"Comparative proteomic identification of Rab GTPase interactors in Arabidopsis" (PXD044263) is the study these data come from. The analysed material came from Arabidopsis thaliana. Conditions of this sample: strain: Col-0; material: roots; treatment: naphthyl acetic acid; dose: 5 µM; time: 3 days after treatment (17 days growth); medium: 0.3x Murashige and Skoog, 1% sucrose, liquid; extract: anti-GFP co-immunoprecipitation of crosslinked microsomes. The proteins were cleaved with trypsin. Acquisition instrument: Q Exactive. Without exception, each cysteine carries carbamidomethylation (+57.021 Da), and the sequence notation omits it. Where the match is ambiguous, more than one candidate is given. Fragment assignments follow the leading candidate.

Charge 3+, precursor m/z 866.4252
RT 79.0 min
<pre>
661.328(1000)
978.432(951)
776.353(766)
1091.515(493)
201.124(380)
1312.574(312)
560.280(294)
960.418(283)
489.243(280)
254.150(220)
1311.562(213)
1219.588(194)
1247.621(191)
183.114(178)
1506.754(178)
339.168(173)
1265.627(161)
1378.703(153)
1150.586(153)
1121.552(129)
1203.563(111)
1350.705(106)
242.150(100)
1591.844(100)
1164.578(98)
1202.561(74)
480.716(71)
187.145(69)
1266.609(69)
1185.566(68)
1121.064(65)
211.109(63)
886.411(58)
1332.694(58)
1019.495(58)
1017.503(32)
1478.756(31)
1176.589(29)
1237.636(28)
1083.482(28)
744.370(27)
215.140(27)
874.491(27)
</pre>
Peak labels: 661.33 -> y6, 978.43 -> y8, 776.35 -> y7, 1091.52 -> y9, 201.12 -> a2, 560.28 -> y5, 960.42 -> y8-H2O, 489.24 -> y4, 1219.59 -> y10, 1247.62 -> b10-H2O, 1506.75 -> b12, 339.17 -> b3-H2O, 1265.63 -> b10, 1378.70 -> b11, 1203.56 -> b20-NH3++, 1350.71 -> a11, 242.15 -> internal-LQ, 1164.58 -> b9, 1202.56 -> y10-NH3, 480.72 -> y8-H2O++, 187.15 -> internal-TL-CO, 1121.06 -> y18++, 211.11 -> b2-H2O, 886.41 -> b7-H2O, 1019.50 -> b16++, 1017.50 -> b8, 215.14 -> internal-TL
Best match: EVQFEDRLFTLQIW(ox)DTAGQER
Estimated probability: 0.90
Modifications: oxidation on W14
Molecular formula: C115H173N31O38
Theoretical neutral mass: 2596.2558 Da
Precursor error: -0.8 ppm
Matched intensity: 79%